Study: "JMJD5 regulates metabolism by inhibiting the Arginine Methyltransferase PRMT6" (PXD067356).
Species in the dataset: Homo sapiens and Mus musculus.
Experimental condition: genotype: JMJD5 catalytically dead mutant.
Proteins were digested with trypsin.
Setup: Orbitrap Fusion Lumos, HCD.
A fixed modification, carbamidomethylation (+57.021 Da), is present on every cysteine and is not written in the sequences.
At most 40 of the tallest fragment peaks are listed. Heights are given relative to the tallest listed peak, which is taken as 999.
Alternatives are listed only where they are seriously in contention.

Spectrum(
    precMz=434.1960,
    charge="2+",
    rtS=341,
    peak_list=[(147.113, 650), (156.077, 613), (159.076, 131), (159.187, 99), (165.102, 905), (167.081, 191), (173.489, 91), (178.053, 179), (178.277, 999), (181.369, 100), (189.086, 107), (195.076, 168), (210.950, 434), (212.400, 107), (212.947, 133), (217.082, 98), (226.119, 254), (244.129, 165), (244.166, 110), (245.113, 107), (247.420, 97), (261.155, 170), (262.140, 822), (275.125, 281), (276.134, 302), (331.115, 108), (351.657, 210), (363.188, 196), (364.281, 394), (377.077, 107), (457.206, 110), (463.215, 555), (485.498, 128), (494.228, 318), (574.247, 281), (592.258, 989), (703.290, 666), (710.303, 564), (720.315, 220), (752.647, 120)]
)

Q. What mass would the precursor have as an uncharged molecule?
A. Computed: 866.377 Da. Method: (m/z − 1.00728) × 2.

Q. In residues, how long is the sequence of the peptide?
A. It has 7 residues.

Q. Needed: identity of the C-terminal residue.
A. Lysine, symbol K.

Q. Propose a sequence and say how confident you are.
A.
1. FQESNDK (95%)

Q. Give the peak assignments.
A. y5 = 592.258, y2 = 262.140, y6-NH3 = 703.290, y1 = 147.113, y4 = 463.215, b2 = 276.134, y5-H2O = 574.247, y6 = 720.315, y6-H2O++ = 351.657, y2-H2O = 244.129, y2-NH3 = 245.113, internal ES-CO = 189.086, internal ES = 217.082

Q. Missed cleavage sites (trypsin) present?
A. None were missed.